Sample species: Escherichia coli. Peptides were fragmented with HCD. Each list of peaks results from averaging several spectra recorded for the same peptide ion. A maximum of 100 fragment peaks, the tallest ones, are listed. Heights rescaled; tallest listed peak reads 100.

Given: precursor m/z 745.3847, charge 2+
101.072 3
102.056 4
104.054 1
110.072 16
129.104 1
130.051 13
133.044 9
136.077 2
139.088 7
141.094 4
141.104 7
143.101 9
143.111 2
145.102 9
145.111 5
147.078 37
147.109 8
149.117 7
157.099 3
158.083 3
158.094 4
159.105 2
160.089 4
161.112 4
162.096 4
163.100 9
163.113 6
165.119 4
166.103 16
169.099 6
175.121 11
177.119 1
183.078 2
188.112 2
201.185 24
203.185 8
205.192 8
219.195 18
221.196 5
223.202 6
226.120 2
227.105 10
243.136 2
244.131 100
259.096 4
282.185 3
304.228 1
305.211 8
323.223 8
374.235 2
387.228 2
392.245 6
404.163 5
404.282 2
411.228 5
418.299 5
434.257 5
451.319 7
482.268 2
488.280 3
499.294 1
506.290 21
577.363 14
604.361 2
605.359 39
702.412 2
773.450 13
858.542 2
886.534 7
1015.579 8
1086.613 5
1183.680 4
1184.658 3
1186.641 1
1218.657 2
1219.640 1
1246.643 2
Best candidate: [+304.2054]-SNVPALEAC[+57.0215]PQ
Confidence: almost certain
Mods: an iTRAQ 8-plex tag on the N-terminus and carbamidomethylation on C9; Calculated mass: 1488.7549 Da; Backbone bonds with an ion: 10 of 10; Protein match: Small ribosomal subunit protein uS12 (rpsL, P0A7S3); Location: 19-29; Organism: Escherichia coli; Residues whose order the peaks leave open: none
Labelled peaks: {"101.072": "immonium Q", "102.056": "immonium E", "130.051": "y_1-NH3", "133.044": "immonium C(cam)", "141.104": "internal-PA-CO", "147.078": "y_1", "169.099": "internal-PA", "226.120": "y_2-H2O", "227.105": "y_2-NH3", "243.136": "internal-LE", "244.131": "y_2", "282.185": "internal-PAL", "305.211": "cleaved tag", "392.245": "b_1", "404.163": "y_3", "411.228": "internal-PALE", "482.268": "internal-PALEA", "488.280": "b_2-H2O", "506.290": "b_2", "577.363": "a_3", "605.359": "b_3", "702.412": "b_4", "773.450": "b_5", "858.542": "a_6", "886.534": "b_6", "1015.579": "b_7", "1086.613": "b_8", "1218.657": "a_9", "1219.640": "a_9 isotope", "1246.643": "b_9"}